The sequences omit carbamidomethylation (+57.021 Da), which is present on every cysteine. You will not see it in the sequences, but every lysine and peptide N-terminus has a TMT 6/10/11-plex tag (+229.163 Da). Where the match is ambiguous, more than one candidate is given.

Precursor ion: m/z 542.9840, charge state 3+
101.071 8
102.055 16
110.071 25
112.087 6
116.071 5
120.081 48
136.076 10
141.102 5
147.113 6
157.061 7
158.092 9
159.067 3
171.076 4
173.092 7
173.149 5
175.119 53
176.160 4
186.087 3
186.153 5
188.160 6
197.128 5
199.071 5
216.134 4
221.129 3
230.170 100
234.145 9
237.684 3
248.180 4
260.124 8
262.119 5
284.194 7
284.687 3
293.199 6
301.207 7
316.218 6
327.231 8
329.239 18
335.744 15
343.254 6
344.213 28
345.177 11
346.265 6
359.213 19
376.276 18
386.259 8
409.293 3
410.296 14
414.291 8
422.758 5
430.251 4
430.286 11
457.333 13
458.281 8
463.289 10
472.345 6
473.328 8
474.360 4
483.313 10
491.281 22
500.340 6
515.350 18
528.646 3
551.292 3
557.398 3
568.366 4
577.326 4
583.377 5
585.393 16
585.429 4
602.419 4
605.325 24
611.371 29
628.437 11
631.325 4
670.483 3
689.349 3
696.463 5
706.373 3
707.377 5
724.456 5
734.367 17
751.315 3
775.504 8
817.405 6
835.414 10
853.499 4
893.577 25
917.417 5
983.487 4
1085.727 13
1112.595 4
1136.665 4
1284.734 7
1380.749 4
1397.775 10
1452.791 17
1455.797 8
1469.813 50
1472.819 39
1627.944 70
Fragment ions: [(175.119, "y1 +R"), (893.577, "y5"), (1136.665, "y7 +NE"), (344.213, "b1 +N"), (491.281, "b2 +F"), (605.325, "b3 +N"), (734.367, "b4 +E"), (835.414, "b5 +T"), (158.092, "y1-NH3"), (515.350, "y2-NH3"), (628.437, "y3-NH3"), (775.504, "y4-NH3"), (817.405, "b5-H2O"), (316.218, "a1"), (463.289, "a2"), (577.326, "a3"), (706.373, "a4"), (102.055, "immonium E"), (112.087, "immonium R-NH3"), (120.081, "immonium F"), (230.170, "tag ion")]
Sequences that fit:
* NFNETFLKR	very high
Modified residues: only the fixed ones
Precursor error: +0.4 ppm
Intensity explained: 37%
Bonds covered: 6 of 8
Organism: Homo sapiens
Residues the ladder does not order: F6-K8

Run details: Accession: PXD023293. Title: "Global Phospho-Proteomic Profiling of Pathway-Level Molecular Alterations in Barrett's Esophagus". The sample was taken from Homo sapiens. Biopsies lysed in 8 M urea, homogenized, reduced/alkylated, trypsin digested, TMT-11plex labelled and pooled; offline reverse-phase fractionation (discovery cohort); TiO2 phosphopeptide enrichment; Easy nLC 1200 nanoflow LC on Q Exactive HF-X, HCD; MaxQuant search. Experimental condition: material: esophageal biopsy; multiplexed: Barrett's esophagus, paired adjacent normal and non-Barrett's control biopsies. The proteins underwent trypsin digestion. Source instrument: Q Exactive HF-X. Peaks come from MaxQuant's processed lists, in which most multiply charged fragments are given as 1+.